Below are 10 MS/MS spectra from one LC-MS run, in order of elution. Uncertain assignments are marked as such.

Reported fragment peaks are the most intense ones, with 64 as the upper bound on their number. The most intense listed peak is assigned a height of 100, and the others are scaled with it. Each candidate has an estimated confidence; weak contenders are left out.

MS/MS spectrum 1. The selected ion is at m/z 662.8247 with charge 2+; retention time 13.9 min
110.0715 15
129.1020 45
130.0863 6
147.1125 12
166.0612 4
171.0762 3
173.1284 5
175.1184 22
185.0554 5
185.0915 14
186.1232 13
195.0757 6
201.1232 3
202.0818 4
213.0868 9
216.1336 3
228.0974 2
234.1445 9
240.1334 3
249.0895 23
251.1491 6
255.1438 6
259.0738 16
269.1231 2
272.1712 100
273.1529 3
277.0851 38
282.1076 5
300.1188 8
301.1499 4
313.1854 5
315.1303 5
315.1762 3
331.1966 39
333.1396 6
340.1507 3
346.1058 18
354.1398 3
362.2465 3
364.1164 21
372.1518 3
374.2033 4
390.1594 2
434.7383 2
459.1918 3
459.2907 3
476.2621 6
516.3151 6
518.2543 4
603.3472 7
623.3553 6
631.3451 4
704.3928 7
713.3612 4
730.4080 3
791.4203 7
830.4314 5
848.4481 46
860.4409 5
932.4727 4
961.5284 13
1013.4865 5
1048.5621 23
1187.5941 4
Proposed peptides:
#1 M[+15.9949]ESLGSTSGKPSK (secure)
Monoisotopic mass: 1323.6340 Da
Precursor mass error: +0.6 ppm
Intensity explained: 63%
Source protein: Peptidyl-prolyl cis-trans isomerase (Q26565)
Location: 139-151
Assigned peaks:
mz,ion
147.1125,y(1)
234.1445,y(2)
331.1966,y(3)
459.2907,y(4)
516.3151,y(5)
603.3472,y(6)
704.3928,y(7)
791.4203,y(8)
848.4481,y(9)
961.5284,y(10)
1048.5621,y(11)
277.0851,b(2)
364.1164,b(3)
129.1020,y(1)-H2O
130.0863,y(1)-NH3
216.1336,y(2)-H2O
313.1854,y(3)-H2O
830.4314,y(9)-H2O
213.0868,b(2)-CH4SO
259.0738,b(2)-H2O
300.1188,b(3)-CH4SO
346.1058,b(3)-H2O
459.1918,b(4)-H2O
249.0895,a(2)
173.1284,int. SL-CO
185.0915,int. PS
186.1232,int. GK
201.1232,int. SL
255.1438,int. SGK-H2O
273.1529,int. SGK
333.1396,int. GSTS
374.2033,int. TSGK

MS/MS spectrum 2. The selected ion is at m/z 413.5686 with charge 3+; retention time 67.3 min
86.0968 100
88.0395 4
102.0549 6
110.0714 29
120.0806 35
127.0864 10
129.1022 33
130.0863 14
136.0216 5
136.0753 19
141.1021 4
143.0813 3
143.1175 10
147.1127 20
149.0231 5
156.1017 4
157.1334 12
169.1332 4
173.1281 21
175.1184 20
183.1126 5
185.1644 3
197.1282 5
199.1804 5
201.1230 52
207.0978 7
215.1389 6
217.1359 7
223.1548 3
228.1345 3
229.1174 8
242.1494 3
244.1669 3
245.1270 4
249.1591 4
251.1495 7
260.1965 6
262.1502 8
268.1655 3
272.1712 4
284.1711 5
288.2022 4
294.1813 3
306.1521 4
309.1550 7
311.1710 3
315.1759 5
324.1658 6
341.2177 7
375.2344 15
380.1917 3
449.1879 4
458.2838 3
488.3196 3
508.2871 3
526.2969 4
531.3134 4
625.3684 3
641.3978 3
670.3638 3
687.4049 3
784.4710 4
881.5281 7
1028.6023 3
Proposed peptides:
#1 MLQQIVELHK (secure)
Monoisotopic mass: 1237.6853 Da
Precursor mass error: -1.1 ppm
Intensity explained: 38%
Assigned peaks:
mz,ion
147.1127,y(1)
284.1711,y(2)
526.2969,y(4)
625.3684,y(5)
129.1022,y(1)-H2O
130.0863,y(1)-NH3
508.2871,y(4)-H2O
217.1359,a(2)
341.2177,int. QIV
380.1917,int. ELH
86.0968,imm L/I
102.0549,imm E
110.0714,imm H

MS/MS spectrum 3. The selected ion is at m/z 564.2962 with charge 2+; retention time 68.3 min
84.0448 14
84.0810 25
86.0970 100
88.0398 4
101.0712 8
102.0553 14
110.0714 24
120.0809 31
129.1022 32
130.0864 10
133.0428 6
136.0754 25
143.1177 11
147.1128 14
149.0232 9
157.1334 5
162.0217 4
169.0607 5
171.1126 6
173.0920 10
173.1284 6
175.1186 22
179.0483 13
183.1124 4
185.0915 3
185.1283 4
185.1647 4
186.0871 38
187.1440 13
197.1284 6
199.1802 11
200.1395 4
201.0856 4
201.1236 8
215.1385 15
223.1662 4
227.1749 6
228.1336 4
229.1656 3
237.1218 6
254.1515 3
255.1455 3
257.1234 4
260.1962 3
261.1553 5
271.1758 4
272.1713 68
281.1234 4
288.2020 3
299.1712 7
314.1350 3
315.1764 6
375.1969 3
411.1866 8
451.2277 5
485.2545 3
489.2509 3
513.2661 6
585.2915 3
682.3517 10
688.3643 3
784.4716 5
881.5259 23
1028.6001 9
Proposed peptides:
#1 ANIFPPTDPR (secure)
Monoisotopic mass: 1126.5771 Da
Precursor mass error: +0.7 ppm
Intensity explained: 43%
Source protein: Elongation of very long chain fatty acids protein (A0A5K4F3E1)
Location: 2-11
Assigned peaks:
mz,ion
175.1186,y(1)
272.1713,y(2)
682.3517,y(6)
186.0871,b(2)
299.1712,b(3)
255.1455,y(2)-NH3
169.0607,b(2)-NH3
271.1758,a(3)
200.1395,int. NI-CO
228.1336,int. NI
314.1350,int. PTD
411.1866,int. PPTD
86.0970,imm L/I
88.0398,imm D
120.0809,imm F

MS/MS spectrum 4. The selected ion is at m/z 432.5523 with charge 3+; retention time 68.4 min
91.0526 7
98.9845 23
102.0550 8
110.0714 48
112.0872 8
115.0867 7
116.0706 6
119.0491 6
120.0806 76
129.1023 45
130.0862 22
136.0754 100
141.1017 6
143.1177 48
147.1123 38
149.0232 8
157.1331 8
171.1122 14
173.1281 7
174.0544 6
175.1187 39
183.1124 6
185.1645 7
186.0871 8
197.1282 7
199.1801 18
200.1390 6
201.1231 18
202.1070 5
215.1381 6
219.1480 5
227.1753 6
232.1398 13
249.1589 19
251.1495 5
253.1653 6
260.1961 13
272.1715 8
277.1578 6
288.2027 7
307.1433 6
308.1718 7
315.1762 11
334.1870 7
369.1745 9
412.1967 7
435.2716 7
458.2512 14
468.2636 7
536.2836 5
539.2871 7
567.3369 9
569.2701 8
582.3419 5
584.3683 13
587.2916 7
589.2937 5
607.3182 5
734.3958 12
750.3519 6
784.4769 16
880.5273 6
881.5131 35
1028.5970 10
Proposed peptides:
#1 LYLGHLYEC[+57.0215]K (uncertain)
Assigned peaks:
mz,ion
147.1123,y(1)
307.1433,y(2)
277.1578,b(2)
129.1023,y(1)-H2O
130.0862,y(1)-NH3
249.1589,a(2)
308.1718,int. LGH
102.0550,imm E
110.0714,imm H
136.0754,imm Y

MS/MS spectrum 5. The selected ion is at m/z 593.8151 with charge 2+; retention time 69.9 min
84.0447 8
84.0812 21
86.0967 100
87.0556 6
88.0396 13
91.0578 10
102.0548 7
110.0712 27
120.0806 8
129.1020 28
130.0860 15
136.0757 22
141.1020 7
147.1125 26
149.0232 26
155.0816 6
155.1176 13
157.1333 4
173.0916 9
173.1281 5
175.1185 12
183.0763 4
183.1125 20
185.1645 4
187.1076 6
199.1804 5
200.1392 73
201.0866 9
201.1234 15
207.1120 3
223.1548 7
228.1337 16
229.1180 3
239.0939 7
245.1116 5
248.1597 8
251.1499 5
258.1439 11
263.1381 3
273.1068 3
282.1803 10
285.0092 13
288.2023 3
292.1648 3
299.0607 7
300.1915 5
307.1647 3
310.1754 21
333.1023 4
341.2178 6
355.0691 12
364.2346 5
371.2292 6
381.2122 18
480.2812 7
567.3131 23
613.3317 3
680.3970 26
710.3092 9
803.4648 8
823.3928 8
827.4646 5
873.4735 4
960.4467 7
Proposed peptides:
#1 ILHIDGFSER (probable)
Monoisotopic mass: 1185.6142 Da
Precursor mass error: +1.2 ppm
Intensity explained: 26%
Assigned peaks:
mz,ion
175.1185,y(1)
710.3092,y(6)
823.3928,y(7)
960.4467,y(8)
364.2346,b(3)
199.1804,a(2)
84.0447,imm E-H2O
86.0967,imm L/I
88.0396,imm D
102.0548,imm E
110.0712,imm H
120.0806,imm F

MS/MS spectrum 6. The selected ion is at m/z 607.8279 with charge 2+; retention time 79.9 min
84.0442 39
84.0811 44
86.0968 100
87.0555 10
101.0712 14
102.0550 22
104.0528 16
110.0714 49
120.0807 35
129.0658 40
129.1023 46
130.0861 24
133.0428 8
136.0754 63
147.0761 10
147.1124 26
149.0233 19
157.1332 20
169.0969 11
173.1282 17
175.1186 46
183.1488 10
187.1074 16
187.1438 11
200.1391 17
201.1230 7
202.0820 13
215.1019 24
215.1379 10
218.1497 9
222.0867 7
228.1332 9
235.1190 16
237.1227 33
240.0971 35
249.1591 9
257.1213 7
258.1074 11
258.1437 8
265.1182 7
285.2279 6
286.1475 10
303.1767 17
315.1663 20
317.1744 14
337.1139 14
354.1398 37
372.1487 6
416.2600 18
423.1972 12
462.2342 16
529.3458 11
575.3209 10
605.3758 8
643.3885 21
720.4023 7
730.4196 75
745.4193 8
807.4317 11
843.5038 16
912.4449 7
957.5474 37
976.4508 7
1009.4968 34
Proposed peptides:
#1 EQNLSNLLQR (secure)
Monoisotopic mass: 1213.6415 Da
Precursor mass error: -0.2 ppm
Intensity explained: 41%
Assigned peaks:
mz,ion
175.1186,y(1)
303.1767,y(2)
416.2600,y(3)
529.3458,y(4)
643.3885,y(5)
730.4196,y(6)
843.5038,y(7)
957.5474,y(8)
258.1074,b(2)
372.1487,b(3)
286.1475,y(2)-NH3
240.0971,b(2)-H2O
354.1398,b(3)-H2O
102.0550,a(1)
315.1663,int. NLS
84.0442,imm E-H2O
86.0968,imm L/I
87.0555,imm N
101.0712,imm Q

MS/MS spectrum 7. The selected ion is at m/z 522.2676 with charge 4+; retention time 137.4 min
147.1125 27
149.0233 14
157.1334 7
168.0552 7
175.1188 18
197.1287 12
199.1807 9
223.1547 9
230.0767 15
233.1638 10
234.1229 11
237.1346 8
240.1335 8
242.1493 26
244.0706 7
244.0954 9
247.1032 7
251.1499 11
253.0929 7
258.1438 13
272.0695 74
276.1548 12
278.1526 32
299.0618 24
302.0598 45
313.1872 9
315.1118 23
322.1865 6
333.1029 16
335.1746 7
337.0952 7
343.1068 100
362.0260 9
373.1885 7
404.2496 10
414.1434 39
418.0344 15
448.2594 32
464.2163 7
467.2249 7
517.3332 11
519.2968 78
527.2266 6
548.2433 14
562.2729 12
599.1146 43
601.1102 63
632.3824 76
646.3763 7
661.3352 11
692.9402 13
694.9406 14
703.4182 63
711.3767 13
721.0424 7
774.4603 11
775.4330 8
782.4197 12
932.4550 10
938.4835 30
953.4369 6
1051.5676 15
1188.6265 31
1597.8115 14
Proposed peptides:
#1 GGDQLQEAVHIYEELKEK (secure)
Monoisotopic mass: 2085.0378 Da
Precursor mass error: +1.6 ppm
Intensity explained: 14%
Source protein: Coatomer subunit epsilon (G4VG55)
Location: 182-199
Assigned peaks:
mz,ion
147.1125,y(1)
276.1548,y(2)
404.2496,y(3)
517.3332,y(4)
646.3763,y(5)
938.4835,y(7)
1051.5676,y(8)
1188.6265,y(9)
230.0767,b(3)
258.1438,y(2)-H2O
1597.8115,y(13)-H2O

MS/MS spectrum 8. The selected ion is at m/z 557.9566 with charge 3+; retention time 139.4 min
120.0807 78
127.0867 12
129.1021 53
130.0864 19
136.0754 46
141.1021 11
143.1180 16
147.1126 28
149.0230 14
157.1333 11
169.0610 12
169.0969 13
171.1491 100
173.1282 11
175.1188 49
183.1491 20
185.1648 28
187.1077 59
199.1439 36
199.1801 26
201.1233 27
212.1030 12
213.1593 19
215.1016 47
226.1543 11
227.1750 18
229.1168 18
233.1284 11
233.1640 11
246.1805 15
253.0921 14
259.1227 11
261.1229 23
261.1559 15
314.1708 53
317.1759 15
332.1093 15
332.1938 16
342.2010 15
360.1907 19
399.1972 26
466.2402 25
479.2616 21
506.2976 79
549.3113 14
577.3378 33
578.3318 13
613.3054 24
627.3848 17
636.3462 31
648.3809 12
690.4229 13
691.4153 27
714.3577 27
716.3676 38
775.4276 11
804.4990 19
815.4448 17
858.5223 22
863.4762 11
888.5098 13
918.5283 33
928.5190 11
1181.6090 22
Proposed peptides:
#1 VVVDTDDLVGFLHDK (probable)
Monoisotopic mass: 1670.8516 Da
Precursor mass error: -2.1 ppm
Intensity explained: 30%
Assigned peaks:
mz,ion
147.1126,y(1)
399.1972,y(3)
716.3676,y(6)
815.4448,y(7)
928.5190,y(8)
199.1439,b(2)
129.1021,y(1)-H2O
130.0864,y(1)-NH3
171.1491,a(2)
314.1708,int. VVD
332.1093,int. DTD
120.0807,imm F

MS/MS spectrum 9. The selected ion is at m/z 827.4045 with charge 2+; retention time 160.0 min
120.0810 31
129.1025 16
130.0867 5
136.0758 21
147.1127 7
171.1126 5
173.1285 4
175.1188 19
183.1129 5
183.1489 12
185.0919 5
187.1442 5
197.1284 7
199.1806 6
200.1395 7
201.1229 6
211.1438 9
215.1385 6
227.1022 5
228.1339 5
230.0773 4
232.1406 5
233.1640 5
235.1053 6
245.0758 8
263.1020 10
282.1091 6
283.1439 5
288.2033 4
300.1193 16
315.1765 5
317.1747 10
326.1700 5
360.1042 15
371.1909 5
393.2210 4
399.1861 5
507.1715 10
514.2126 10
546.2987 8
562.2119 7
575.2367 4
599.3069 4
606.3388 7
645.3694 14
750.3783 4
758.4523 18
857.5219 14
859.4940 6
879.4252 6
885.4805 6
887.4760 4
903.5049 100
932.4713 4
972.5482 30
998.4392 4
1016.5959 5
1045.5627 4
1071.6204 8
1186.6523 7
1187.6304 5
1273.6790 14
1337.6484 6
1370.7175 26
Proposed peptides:
#1 FDEDMIPTVGFNLR (secure)
Monoisotopic mass: 1652.7868 Da
Precursor mass error: +4.6 ppm
Intensity explained: 32%
Source protein: ADP-ribosylation factor-like 10, arl10 (G4VC98)
Location: 45-58
Assigned peaks:
mz,ion
175.1188,y(1)
288.2033,y(2)
606.3388,y(5)
903.5049,y(8)
1016.5959,y(9)
263.1020,b(2)
507.1715,b(4)
235.1053,a(2)
360.1042,int. DED
120.0810,imm F

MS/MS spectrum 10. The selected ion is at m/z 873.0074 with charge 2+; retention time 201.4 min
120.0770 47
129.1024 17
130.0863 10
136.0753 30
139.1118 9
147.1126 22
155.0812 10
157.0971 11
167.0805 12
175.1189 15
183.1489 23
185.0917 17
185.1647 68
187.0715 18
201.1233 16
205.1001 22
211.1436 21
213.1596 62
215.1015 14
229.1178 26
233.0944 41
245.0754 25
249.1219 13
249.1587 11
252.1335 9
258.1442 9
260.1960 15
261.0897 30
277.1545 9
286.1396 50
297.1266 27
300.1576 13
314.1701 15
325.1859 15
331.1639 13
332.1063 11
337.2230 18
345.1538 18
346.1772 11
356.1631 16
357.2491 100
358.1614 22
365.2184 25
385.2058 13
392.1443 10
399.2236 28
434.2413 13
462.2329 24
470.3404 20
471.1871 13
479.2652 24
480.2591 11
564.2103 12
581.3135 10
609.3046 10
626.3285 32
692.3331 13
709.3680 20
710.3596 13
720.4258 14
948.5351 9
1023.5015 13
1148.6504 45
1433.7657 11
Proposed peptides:
#1 LVVDAVSLLDSYLPLK (secure)
Monoisotopic mass: 1744.0022 Da
Precursor mass error: -1.1 ppm
Intensity explained: 36%
Source protein: T-complex protein 1 subunit eta (A0A3Q0KPW4)
Location: 179-194
Assigned peaks:
mz,ion
147.1126,y(1)
260.1960,y(2)
357.2491,y(3)
720.4258,y(6)
948.5351,y(8)
1148.6504,y(10)
213.1596,b(2)
129.1024,y(1)-H2O
130.0863,y(1)-NH3
185.1647,a(2)
258.1442,int. AVS
286.1396,int. VDA
314.1701,int. VVD
385.2058,int. VVDA
136.0753,imm Y

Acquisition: Biological source: Schistosoma mansoni. Conditions of this sample: material: male head; time: adult, 45 days after mouse infection; sex: male. Cleavage enzyme: trypsin.